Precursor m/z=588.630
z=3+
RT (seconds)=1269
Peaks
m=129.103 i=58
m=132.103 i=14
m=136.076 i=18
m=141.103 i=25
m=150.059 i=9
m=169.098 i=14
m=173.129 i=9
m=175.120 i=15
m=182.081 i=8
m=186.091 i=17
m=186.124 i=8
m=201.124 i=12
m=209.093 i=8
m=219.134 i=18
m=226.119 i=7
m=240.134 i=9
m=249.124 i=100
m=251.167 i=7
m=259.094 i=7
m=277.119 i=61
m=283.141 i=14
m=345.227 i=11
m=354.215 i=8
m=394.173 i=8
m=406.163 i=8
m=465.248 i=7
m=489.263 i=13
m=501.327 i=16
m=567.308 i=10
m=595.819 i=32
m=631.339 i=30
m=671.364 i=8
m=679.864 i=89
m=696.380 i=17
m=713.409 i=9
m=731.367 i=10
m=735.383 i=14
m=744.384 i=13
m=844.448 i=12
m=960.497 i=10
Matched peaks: 175.120: y1; 345.227: y3; 501.327: y4; 251.167: y4++; 713.409: y6; 489.263: y8++; 567.308: y10++; 595.819: y11++; 631.339: y12++; 679.864: y13++; 744.384: y14++; 277.119: b2; 406.163: b3; 696.380: y6-NH3; 960.497: y8-NH3; 735.383: y14-H2O++; 249.124: a2; 141.103: internal PA-CO; 169.098: internal PA; 173.129: internal VT-CO; 201.124: internal VT; 226.119: internal PAG; 259.094: internal EE; 283.141: internal PAGG; 136.076: imm(Y)
Candidates, best first:
1. FEEPAGGVTYPDRIGR: almost certain, 99%
Molecular formula: C78H118N22O25 | Monoisotopic mass: 1762.8638 Da | Intensity explained: 74% | Backbone bonds with an ion: 10 of 15 | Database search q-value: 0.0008 | From protein: Putative Nitrite oxidoreductase, membrane subunit (NITMOv2_3624, A0A0K2GGE5) | Taxon: Nitrospira moscoviensis | Neutral mass: 1762.868 Da | Peptide ends: one end was not made by the enzyme

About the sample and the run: The material is from Nitrospira moscoviensis. The digestion used chymotrypsin. Recorded on Q Exactive.